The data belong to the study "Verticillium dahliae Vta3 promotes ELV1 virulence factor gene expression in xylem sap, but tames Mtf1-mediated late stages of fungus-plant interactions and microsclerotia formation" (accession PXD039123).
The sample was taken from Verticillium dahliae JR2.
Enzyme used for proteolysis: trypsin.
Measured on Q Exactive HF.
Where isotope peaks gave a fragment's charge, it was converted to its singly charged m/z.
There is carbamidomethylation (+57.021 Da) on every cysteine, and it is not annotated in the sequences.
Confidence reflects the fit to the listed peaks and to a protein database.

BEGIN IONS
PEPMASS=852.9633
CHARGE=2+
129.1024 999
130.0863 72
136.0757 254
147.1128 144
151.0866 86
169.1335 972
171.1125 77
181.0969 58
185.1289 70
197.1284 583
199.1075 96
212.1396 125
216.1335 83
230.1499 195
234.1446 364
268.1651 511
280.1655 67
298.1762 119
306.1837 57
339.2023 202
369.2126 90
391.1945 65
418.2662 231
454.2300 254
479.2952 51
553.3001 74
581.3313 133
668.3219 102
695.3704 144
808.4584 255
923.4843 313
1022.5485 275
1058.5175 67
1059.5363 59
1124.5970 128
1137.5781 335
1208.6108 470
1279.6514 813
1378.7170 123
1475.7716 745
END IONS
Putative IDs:
1) KTPVAADVDLNYIASK | 0.99
Modified residues: none
Formula: C76H125N19O25
Mass error: +1.6 ppm
Intensity explained: 96%
Cleavages seen: 13 of 15
Protein: Cell division control protein 48 (BJF96_g9658, A0A2J8CQ02)
Position in protein: 679-694
Observed mass: 1703.912 Da
Stretches of unproven order: K1-T2, I13-A14
Marked peaks:
147.1128,y1 +K
234.1446,y2 +S
418.2662,y4 +IA
581.3313,y5 +Y
695.3704,y6 +N
808.4584,y7 +L
923.4843,y8 +D
1022.5485,y9 +V
1137.5781,y10 +D
1208.6108,y11 +A
1279.6514,y12 +A
1378.7170,y13 +V
1475.7716,y14 +P
230.1499,b2 +KT
1124.5970,b11
129.1024,y1-H2O
130.0863,y1-NH3
216.1335,y2-H2O
212.1396,b2-H2O
479.2952,b5-H2O
169.1335,int PV-CO
171.1125,int VA
181.0969,int TP-H2O
185.1289,int IA
197.1284,int PV
199.1075,int TP
268.1651,int PVA
280.1655,int TPV-H2O
298.1762,int TPV
339.2023,int PVAA
369.2126,int TPVA
391.1945,int LNY
454.2300,int PVAAD
553.3001,int PVAADV
136.0757,Imm-Y